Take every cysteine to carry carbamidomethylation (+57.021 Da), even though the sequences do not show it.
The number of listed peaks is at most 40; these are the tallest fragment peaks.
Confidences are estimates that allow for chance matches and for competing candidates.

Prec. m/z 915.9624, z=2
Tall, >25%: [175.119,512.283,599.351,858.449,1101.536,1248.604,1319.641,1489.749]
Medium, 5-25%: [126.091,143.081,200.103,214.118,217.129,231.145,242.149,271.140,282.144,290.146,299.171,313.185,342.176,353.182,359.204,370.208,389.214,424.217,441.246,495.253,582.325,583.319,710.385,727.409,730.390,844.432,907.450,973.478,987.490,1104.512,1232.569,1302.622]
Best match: AAAQK(ac)AFNEMQPIVDR
Est. probability: 90%
Other possibilities: none close
Modified residues: acetylation on K5
Calculated monoisotopic mass: 1829.9094 Da
Precursor error: +0.5 ppm
Precursor neutral mass: 1829.910 Da
Identified fragments:
* 126.091 = Imm-K(ac)-NH3
* 143.081 = b2
* 175.119 = y1
* 200.103 = internal AQ
* 214.118 = b3
* 242.149 = internal K(ac)A
* 271.140 = internal AAQ
* 290.146 = y2
* 299.171 = internal QK(ac)
* 342.176 = b4
* 370.208 = internal AQK(ac)
* 389.214 = y3
* 441.246 = internal AAQK(ac)
* 495.253 = b5-NH3
* 512.283 = b5
* 582.325 = y5-NH3
* 583.319 = b6
* 599.351 = y5
* 710.385 = y6-NH3
* 727.409 = y6
* 730.390 = b7
* 844.432 = b8
* 858.449 = y7
* 907.450 = prec-NH3 2+
* 973.478 = b9
* 987.490 = y8
* 1101.536 = y9
* 1104.512 = b10
* 1232.569 = b11
* 1248.604 = y10
* 1302.622 = y11-NH3
* 1319.641 = y11
* 1489.749 = y12

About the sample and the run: Recorded for this sample: method: data-dependent acquisition. Proteins were digested with trypsin. Dissociation method: HCD.